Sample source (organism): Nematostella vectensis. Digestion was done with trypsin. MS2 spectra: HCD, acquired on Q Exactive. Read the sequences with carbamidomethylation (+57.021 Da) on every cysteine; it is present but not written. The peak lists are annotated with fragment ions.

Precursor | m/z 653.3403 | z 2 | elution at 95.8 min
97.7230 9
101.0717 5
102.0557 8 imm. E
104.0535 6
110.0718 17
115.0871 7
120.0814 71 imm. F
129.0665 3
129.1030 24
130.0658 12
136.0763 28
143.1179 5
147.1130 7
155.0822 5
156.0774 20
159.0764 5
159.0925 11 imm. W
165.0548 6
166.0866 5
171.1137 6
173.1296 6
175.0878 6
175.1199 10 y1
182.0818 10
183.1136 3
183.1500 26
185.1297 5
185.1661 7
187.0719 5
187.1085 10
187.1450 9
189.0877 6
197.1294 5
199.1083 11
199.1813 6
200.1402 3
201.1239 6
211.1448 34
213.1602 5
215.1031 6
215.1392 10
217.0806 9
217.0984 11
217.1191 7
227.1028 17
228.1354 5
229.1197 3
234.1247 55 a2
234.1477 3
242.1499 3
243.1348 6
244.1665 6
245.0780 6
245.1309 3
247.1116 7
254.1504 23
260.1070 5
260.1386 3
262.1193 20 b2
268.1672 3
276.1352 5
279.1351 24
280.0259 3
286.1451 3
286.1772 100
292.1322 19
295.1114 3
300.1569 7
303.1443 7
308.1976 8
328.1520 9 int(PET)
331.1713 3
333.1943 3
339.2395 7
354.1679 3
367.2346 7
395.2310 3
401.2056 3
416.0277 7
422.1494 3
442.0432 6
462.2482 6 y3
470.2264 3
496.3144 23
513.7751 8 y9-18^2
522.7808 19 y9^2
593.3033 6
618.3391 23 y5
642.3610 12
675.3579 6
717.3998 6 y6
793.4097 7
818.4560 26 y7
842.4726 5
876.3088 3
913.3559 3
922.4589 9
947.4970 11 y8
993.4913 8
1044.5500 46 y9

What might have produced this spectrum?
NFPETVGVWTR (99%)

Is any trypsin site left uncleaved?
The peptide contains none.

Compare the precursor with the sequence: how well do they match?
Theory gives m/z 653.3329; the error is then +11.3 ppm.

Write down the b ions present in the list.
b2.

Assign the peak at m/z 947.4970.
Identity of m/z 947.4970: y8 - the last 8 residues (ETVGVWTR), charge 1+.